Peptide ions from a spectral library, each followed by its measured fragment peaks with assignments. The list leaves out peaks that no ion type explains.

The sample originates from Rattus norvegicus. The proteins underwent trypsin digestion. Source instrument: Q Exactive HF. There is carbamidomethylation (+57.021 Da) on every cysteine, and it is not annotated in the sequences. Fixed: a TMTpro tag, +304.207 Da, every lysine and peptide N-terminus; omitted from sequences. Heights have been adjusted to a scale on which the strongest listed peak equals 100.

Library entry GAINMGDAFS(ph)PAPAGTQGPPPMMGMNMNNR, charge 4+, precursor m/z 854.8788
* 120.081  17 (Imm-F)
* 141.102  7 (int. PA-CO)
* 155.081  5 (int. GP)
* 169.097  8 (int. PA)
* 175.119  5 (y1)
* 226.118  8 (int. PAG)
* 304.096  4 (int. MGD)
* 305.214  6 (tag ion)
* 327.166  4 (int. PAGT)
* 418.139  4 (int. NMGD)
* 433.272  16 (b2)
* 455.223  6 (int. PAGTQ)
* 512.246  6 (int. PAGTQG)
* 546.357  28 (b3)
* 648.287  8 (y5)
* 660.399  48 (b4)
* 779.328  5 (y6)
* 791.439  11 (b5)
* 836.348  31 (y7)
* 848.460  7 (b6)
* 963.487  37 (b7)
* 967.388  20 (y8)
* 1034.524  29 (b8)
* 1098.430  10 (y9)
* 1178.455  5 (y10-NH3)
* 1181.594  8 (b9)
* 1195.483  57 (y10)
* 1250.615  17 (b10-H3PO4)
* 1275.504  4 (y11-NH3)
* 1292.535  100 (y11)
* 1347.668  16 (b11-H3PO4)
* 1389.589  47 (y12)
* 1418.705  23 (b12-H3PO4)
* 1446.609  21 (y13)
* 1586.793  8 (b14-H3PO4)
* 1643.806  4 (b15-H3PO4)
* 1900.825  7 (y18)
* 2124.049  6 (b20-H3PO4)
Confidence in the match: 0.99

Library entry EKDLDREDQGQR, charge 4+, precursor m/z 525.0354
* 112.087  6 (Imm-R-NH3)
* 158.092  5 (y1-NH3)
* 175.119  25 (y1)
* 305.214  4 (tag ion)
* 360.199  6 (y3)
* 470.247  4 (y4-H2O)
* 471.230  5 (y4-NH3)
* 488.257  42 (y4)
* 603.283  8 (y5)
* 714.313  3 (y6-H2O)
* 732.326  11 (y6)
* 871.402  9 (y7-NH3)
* 888.427  19 (y7)
* 981.584  23 (b3)
* 986.423  3 (y8-NH3)
* 1094.668  7 (b4)
* 1116.537  39 (y9)
* 1209.696  9 (b5)
* 1609.865  16 (b8)
* 1794.943  4 (b10)
* 2097.112  100 (precursor)
Confidence in the match: 0.99